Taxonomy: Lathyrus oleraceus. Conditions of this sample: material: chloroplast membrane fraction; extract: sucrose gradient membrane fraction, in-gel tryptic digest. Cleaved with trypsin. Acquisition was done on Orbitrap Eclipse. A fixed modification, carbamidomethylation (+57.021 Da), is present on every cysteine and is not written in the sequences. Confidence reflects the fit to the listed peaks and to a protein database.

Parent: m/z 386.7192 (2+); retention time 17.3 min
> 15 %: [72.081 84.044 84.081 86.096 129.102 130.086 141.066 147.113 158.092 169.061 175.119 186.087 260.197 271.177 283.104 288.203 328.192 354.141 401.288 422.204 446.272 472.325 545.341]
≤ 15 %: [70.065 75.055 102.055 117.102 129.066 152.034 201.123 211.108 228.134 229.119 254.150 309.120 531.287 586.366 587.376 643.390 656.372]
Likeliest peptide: EGNAIIR (0.99)
Mods: none | Elemental formula: C32H57N11O11 | Calculated monoisotopic mass: 771.4239 Da | Precursor error: -0.1 ppm | Matched intensity: 53% | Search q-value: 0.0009 | Order not shown by the fragments: none
Fragment ions: 84.044: immonium E-H2O, 86.096: immonium L/I, 102.055: a1+, 158.092: y1-NH3+, 169.061: b2-H2O+, 175.119: y1+, 186.087: NA internal, 271.177: y2-NH3+, 283.104: b3-H2O+, 288.203: y2+, 354.141: b4-H2O+, 401.288: y3+, 472.325: y4+, 586.366: y5+, 643.390: y6+